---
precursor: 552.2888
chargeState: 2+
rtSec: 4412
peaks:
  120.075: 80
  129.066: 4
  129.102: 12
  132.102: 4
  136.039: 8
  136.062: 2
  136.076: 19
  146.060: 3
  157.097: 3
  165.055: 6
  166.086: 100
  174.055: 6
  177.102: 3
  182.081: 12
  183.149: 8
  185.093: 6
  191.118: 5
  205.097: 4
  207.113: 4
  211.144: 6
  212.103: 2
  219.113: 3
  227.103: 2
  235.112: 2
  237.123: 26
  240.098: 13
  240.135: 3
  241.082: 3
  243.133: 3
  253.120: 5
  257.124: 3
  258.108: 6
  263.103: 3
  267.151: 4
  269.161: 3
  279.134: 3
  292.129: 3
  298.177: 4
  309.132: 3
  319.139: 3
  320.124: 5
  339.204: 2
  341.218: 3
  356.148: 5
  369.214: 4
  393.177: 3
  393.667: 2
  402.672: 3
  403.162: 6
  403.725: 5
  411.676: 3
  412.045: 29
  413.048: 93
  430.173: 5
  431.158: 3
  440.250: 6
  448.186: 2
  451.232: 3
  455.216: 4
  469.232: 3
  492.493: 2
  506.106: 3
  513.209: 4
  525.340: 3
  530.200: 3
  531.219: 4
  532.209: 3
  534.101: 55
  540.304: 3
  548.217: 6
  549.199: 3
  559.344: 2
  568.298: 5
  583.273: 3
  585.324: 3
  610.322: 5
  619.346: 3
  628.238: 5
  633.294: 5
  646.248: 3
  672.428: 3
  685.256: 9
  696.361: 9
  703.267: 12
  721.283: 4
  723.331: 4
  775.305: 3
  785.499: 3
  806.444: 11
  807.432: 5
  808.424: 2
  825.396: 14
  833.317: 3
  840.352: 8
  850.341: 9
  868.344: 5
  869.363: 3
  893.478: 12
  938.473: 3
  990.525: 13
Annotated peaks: 166.086 (y1+ +F) | 211.144 (b2+ +LP) | 469.232 (b4+ +EE) | 568.298 (b5+ +V) | 696.361 (b6+ +Q) | 825.396 (b7+ +E) | 938.473 (b8+ +L) | 183.149 (a2+) | 540.304 (a5+)
Top hit: LPEEVQELF 0.95
Modifications: none
Chemical formula: C51H78N10O17
Calculated monoisotopic mass: 1102.5546 Da
Precursor mass error: +7.6 ppm
Matched intensity: 18%
Cleavages seen: 6 of 8
From protein: ATPase family AAA domain-containing protein 2 (ATAD2, Q6PL18)
Residues: 903-911
Order not fixed by the main ion series: L1-P2

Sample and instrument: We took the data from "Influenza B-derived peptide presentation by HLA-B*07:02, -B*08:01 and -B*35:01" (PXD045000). Species sampled: Homo sapiens. Sample conditions: strain: C1R.B*35:01; material: B-lymphoblastoid cells; genotype: transfected with HLA-B*35:01; treatment: uninfected; extract: HLA class I peptides immunopurified with W6/32 antibody; fraction: pool 3. The peptides under study were measured in the absence of a protease digestion step. What were the spectra measured on? Q Exactive.